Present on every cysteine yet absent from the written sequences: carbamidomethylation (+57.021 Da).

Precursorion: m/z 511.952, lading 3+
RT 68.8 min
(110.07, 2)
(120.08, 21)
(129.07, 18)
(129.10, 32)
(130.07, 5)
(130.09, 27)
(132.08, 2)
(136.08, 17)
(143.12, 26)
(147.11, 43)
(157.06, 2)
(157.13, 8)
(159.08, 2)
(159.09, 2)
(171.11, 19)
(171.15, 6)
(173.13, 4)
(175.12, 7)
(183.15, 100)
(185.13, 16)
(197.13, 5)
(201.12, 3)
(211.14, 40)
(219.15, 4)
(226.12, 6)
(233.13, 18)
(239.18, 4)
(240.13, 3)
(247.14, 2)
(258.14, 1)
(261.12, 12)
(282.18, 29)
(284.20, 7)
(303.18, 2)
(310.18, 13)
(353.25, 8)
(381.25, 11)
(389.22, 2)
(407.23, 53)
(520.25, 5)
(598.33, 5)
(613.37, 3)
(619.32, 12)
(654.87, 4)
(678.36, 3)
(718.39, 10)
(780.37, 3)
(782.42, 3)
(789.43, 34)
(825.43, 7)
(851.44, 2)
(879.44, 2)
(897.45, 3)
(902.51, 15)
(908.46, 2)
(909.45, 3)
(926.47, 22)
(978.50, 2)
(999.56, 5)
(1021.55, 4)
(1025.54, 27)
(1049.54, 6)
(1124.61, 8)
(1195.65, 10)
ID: GAPLAVVTFRDPYK - 99%
Bond coverage: 11 of 13
Measured neutral mass: 1532.834 Da
Interpreted peaks: 407.23 -> y3, 147.11 -> y1, 129.10 -> y1-H2O, 282.18 -> internal APL, 130.09 -> y1-NH3, 1025.54 -> y8, 926.47 -> y7, 120.08 -> immonium F, 129.07 -> b2, 136.08 -> immonium Y, 310.18 -> y2, 381.25 -> internal PLAV, 1195.65 -> y10, 1124.61 -> y9, 284.20 -> internal LAV, 825.43 -> y6, 226.12 -> b3, 520.25 -> internal TFRD, 598.33 -> y10^2+, 654.87 -> y11^2+, 909.45 -> y7-NH3, 678.36 -> y5, 389.22 -> y3-H2O, 908.46 -> y7-H2O

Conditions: The peptides come from proteins digested with trypsin. Instrument of acquisition: Q Exactive.